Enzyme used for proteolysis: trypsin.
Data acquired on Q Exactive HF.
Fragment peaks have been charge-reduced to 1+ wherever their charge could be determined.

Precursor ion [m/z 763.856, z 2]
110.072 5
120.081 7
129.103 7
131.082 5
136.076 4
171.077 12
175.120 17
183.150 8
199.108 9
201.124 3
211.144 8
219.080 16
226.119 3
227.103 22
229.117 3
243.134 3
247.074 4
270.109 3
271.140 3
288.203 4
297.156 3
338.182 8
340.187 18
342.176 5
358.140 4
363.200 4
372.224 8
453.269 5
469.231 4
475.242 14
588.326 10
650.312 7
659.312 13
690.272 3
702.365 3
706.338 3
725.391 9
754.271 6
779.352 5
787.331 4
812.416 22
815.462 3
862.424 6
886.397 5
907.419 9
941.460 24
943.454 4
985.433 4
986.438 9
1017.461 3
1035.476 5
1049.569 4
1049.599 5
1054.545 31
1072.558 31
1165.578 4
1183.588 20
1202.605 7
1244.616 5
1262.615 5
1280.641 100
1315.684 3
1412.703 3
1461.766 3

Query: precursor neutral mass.
Computed: 1525.697 Da. Method: (m/z − 1.00728) × 2.

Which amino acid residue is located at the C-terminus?
R = arginine.

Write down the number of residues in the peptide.
A total of 12 residues.

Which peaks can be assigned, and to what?
175.120 [y1+ +R] | 338.182 [y2+ +Y] | 475.242 [y3+ +H] | 588.326 [y4+ +L] | 725.391 [y5+ +H] | 812.416 [y6+ +S] | 941.460 [y7+ +E] | 1054.545 [y8+ +L] | 1183.588 [y9+ +E] | 1280.641 [y10+ +P] | 706.338 [y11++ +M] | 247.074 [b2+ +DM] | 1165.578 [y9-H2O+] | 219.080 [a2+] | 199.108 [PE-CO internal] | 227.103 [PE internal] | 243.134 [EL internal] | 340.187 [PEL internal] | 469.231 [PELE internal] | 110.072 [imm H] | 136.076 [imm Y]

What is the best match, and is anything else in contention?
DMPELESHLHYR (0.99)

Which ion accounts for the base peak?
Assignment for m/z 1280.641: y10+, i.e. the last 10 residues (PELESHLHYR), charge 1+.